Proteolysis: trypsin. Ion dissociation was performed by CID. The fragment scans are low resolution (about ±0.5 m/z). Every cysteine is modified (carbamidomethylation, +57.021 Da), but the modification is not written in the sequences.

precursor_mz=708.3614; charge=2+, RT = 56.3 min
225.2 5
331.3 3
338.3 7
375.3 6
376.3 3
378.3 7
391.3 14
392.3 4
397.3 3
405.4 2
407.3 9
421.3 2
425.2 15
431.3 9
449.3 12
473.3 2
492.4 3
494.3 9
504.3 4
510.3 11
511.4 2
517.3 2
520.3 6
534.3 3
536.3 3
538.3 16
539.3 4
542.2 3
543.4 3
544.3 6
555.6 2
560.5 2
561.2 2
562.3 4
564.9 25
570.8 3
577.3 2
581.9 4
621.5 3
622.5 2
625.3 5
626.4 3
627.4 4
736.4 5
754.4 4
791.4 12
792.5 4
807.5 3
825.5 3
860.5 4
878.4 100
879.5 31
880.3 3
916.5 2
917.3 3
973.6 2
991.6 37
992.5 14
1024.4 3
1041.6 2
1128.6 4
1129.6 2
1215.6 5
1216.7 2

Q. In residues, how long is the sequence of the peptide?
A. 13 amino acid residues.

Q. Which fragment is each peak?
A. {"y3": 375.3, "a4": 397.3, "b4-H2O": 407.3, "b4": 425.2, "y4": 504.3, "a5": 510.3, "b5-H2O": 520.3, "b5": 538.3, "b5 13C": 539.3, "y10 2+": 564.9, "b6": 625.3, "b6 13C": 626.4, "b7-H2O": 736.4, "b7": 754.4, "y7": 791.4, "y7 13C": 792.5, "b8-H2O": 807.5, "b8": 825.5, "y8": 878.4, "y8 13C": 879.5, "y9": 991.6, "y9 13C": 992.5, "b10": 1041.6, "y10": 1128.6, "y10 13C": 1129.6, "y11": 1215.6, "y11 13C": 1216.7}

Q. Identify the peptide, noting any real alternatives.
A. SISHISEASELSR, probability 99%